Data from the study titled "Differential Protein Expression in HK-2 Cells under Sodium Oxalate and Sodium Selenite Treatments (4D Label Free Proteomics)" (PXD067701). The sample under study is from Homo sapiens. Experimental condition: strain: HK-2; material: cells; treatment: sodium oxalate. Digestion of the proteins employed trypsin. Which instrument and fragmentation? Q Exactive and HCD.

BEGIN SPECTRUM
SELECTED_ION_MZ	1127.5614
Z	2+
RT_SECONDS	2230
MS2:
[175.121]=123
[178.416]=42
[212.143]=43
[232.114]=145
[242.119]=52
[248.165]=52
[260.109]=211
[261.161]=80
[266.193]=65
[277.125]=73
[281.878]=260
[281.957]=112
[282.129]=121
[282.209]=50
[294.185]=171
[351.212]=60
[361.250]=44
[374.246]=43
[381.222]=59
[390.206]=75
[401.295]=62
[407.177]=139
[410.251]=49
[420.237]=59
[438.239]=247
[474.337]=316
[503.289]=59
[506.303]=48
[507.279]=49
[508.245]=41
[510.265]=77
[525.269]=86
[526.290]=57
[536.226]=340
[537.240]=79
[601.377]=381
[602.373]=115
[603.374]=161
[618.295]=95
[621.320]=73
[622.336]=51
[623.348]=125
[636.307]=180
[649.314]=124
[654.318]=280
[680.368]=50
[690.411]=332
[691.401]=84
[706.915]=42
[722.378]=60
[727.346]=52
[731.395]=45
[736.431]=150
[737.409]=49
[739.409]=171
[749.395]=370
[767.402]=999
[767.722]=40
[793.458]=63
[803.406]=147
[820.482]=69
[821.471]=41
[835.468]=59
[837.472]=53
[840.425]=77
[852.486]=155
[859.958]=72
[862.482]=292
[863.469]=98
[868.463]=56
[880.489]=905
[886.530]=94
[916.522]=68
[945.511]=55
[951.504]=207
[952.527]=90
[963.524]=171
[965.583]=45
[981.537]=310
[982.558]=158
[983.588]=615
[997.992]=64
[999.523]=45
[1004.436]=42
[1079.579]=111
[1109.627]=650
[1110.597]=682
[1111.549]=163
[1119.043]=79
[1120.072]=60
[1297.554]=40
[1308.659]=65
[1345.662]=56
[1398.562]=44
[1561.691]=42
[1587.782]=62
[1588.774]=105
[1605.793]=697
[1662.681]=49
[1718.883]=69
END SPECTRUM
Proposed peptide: C(cam)VFELPAENDKPHDVEINK
How sure: 0.98
Next best: none
Theoretical neutral mass: 2253.0736 Da; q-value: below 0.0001; Taxon: Homo sapiens; Observed mass: 2253.108 Da; Order not shown by the fragments: C1-V2, P6-E8, N9-D10, P12-V15, N18-K19
Peak assignments: {"a2": 232.11, "b2": 260.11, "y2": 261.16, "y3": 374.25, "b3": 407.18, "y4": 503.29, "b4": 536.23, "b5": 649.31, "y14(2+)": 803.41, "y15(2+)": 859.96, "y8": 951.50, "y17(2+)": 997.99, "y9": 1079.58, "parent-17(2+)": 1119.04, "y11": 1308.66, "y14-18": 1587.78, "y14-17": 1588.77, "y14": 1605.79, "y15": 1718.88}